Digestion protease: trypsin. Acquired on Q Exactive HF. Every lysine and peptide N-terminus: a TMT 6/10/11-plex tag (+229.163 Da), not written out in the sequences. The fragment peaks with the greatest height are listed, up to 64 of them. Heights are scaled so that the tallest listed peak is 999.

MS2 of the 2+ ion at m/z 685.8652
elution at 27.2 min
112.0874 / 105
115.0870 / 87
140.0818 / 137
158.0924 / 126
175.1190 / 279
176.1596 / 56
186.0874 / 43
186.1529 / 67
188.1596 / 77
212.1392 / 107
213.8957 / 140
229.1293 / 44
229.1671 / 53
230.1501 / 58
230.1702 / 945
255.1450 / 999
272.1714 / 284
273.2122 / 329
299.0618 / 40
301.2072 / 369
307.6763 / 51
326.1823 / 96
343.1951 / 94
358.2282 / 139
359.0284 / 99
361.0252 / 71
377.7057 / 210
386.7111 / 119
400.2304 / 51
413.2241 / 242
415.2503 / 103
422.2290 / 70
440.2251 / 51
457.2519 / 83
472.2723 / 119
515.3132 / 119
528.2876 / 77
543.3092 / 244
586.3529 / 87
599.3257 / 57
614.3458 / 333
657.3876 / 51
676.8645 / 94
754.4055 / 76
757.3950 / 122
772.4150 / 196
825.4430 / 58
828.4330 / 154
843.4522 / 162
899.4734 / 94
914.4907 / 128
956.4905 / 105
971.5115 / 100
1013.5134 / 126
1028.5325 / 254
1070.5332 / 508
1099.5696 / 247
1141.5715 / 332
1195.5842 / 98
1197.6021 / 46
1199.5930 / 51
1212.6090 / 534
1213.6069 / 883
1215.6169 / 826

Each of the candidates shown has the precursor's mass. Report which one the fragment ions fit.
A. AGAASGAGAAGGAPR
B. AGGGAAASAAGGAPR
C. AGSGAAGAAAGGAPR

Which one? B, AGGGAAASAAGGAPR. The counts of b and y ions that match are 17 for A, 24 for B and 17 for C.

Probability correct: 99%
Assignments: y1 175.1190, y2 272.1714, y4 400.2304, y5 457.2519, y6 528.2876, y7 599.3257, y9 757.3950, y10 828.4330, y11 899.4734, y12 956.4905, y13 1013.5134, y14 1070.5332, b1 301.2072, b2 358.2282, b3 415.2503, b4 472.2723, b5 543.3092, b6 614.3458, b8 772.4150, b9 843.4522, b10 914.4907, b11 971.5115, b12 1028.5325, b13 1099.5696, y1-NH3 158.0924, y2-NH3 255.1450, y3-NH3 326.1823, y5-NH3 440.2251, b8-H2O 754.4055, b9-H2O 825.4430, a1 273.2122, a5 515.3132, a6 586.3529, p-H2O++ 676.8645, int. GGA 186.0874, imm(R-NH3) 112.0874, cleaved tag 230.1702